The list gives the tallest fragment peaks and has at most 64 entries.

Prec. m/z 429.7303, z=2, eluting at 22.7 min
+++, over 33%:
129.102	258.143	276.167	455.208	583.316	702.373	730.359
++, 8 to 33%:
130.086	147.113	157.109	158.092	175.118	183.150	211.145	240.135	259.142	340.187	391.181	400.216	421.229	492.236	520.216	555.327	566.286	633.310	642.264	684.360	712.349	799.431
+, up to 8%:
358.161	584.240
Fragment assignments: {"147.113": "y1", "391.181": "y3", "520.216": "y4", "633.310": "y5", "730.359": "y6", "583.316": "b5", "712.349": "b6", "129.102": "y1-H2O", "130.086": "y1-NH3", "258.143": "y2-H2O", "566.286": "b5-NH3", "183.150": "int PL-CO", "211.145": "int PL", "340.187": "int PLE", "358.161": "int LED"}
Best candidate: KPLEDEK (almost certain, 99%)
Mods: none; Elemental formula: C37H63N9O14; Precursor error: -4.0 ppm; Explained intensity: 59%; Backbone bonds with an ion: 6 of 6; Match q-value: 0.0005; Measured neutral mass: 857.446 Da; Order not fixed by the main ion series: none

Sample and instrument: Sample origin: Rattus norvegicus. enzyme=trypsin. Note that the instrument was Q Exactive.